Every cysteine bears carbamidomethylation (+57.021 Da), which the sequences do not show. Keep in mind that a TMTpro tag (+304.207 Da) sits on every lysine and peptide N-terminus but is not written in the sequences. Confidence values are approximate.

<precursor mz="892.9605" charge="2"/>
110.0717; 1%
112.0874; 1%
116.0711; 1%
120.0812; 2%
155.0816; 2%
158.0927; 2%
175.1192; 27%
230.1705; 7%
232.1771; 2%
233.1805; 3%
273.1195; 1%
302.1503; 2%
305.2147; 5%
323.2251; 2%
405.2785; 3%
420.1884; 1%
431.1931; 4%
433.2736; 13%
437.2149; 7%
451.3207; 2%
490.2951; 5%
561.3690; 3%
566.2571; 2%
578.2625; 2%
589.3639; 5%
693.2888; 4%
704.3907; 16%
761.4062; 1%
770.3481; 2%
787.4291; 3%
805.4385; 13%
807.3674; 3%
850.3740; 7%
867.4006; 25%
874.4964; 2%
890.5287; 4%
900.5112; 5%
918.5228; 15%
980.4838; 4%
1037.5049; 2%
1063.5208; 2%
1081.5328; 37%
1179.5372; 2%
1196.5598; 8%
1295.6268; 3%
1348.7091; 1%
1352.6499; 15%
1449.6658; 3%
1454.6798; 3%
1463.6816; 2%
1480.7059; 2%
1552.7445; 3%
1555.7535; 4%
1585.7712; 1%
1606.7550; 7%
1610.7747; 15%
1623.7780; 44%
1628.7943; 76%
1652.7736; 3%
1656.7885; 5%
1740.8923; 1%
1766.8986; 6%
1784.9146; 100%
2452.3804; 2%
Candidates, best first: {"QGVDTIPGFEFDR": "99%"}
Mass error: -0.1 ppm | Share of listed intensity explained: 63% | Bonds covered: 10 of 12 | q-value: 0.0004 | Order not shown by the fragments: G8-F9, F11-D12
Peaks accounted for:
110.0717; 1% "n/a"
112.0874; 1% "Imm-R-NH3"
116.0711; 1% "n/a"
120.0812; 2% "Imm-F"
155.0816; 2% "internal PG"
158.0927; 2% "y1-NH3"
175.1192; 27% "y1"
230.1705; 7% "n/a"
232.1771; 2% "n/a"
233.1805; 3% "n/a"
273.1195; 1% "y2-NH3"
302.1503; 2% "internal PGF"
305.2147; 5% "whole tag"
323.2251; 2% "n/a"
405.2785; 3% "a1"
420.1884; 1% "y3-NH3"
431.1931; 4% "internal PGFE"
433.2736; 13% "b1"
437.2149; 7% "y3"
451.3207; 2% "n/a"
490.2951; 5% "b2"
561.3690; 3% "a3"
566.2571; 2% "y4"
578.2625; 2% "internal PGFEF"
589.3639; 5% "b3"
693.2888; 4% "internal PGFEFD"
704.3907; 16% "b4"
761.4062; 1% "n/a"
770.3481; 2% "y6"
787.4291; 3% "b5-H2O"
805.4385; 13% "b5"
807.3674; 3% "n/a"
850.3740; 7% "y7-NH3"
867.4006; 25% "y7"
874.4964; 2% "n/a"
890.5287; 4% "a6"
900.5112; 5% "b6-H2O"
918.5228; 15% "b6"
980.4838; 4% "y8"
1037.5049; 2% "n/a"
1063.5208; 2% "y9-H2O"
1081.5328; 37% "y9"
1179.5372; 2% "y10-NH3"
1196.5598; 8% "y10"
1295.6268; 3% "y11"
1348.7091; 1% "b10"
1352.6499; 15% "y12"
1449.6658; 3% "n/a"
1454.6798; 3% "n/a"
1463.6816; 2% "n/a"
1480.7059; 2% "n/a"
1552.7445; 3% "n/a"
1555.7535; 4% "n/a"
1585.7712; 1% "n/a"
1606.7550; 7% "n/a"
1610.7747; 15% "n/a"
1623.7780; 44% "n/a"
1628.7943; 76% "n/a"
1652.7736; 3% "n/a"
1656.7885; 5% "n/a"
1740.8923; 1% "n/a"
1766.8986; 6% "n/a"
1784.9146; 100% "p"
2452.3804; 2% "n/a"

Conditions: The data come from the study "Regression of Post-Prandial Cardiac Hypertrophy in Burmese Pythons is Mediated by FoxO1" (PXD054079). The sample material stems from Python bivittatus. Conditions of this sample: material: heart ventricle tissue; mixed: pooled feeding timepoints (TMT multiplex). Cleavage enzyme: trypsin. The instrument used was Q Exactive HF-X. Peaks come from MaxQuant's processed lists, in which most multiply charged fragments are given as 1+.